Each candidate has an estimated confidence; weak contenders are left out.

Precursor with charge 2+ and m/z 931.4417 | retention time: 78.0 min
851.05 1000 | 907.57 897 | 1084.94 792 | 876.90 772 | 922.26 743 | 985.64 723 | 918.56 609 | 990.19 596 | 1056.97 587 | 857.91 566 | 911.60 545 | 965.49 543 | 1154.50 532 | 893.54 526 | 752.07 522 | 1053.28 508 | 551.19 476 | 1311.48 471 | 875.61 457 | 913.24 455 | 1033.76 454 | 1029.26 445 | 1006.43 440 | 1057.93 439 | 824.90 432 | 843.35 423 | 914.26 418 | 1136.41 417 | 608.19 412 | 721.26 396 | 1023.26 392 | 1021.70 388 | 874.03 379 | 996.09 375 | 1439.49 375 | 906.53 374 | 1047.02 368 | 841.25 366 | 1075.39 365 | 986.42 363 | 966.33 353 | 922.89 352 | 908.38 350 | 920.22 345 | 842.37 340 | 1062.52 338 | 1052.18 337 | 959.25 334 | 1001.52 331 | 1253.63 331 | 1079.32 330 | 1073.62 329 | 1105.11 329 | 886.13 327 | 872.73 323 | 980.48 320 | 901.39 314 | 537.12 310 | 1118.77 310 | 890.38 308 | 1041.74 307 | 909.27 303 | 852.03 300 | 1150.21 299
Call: NVFSMFDQTQIQEFK
Estimated confidence: 0.99
Alternatives: none
Calculated monoisotopic mass: 1860.8716 Da; Error: -1.5 ppm; Explained intensity: 15%; Cleavages seen: 6 of 14; Measured neutral mass: 1860.869 Da; Peptide ends: one end was not made by the enzyme
Fragment assignments: 551.19 is y4, 824.90 is y13++, 841.25 is b7, 893.54 is y7, 922.26 is p-H2O++, 1021.70 is y8, 1136.41 is y9, 1311.48 is b11, 1439.49 is b12

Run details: Cleaved with trypsin. Fragmentation = CID. Fragments were measured at unit resolution, so match them within 0.5 m/z.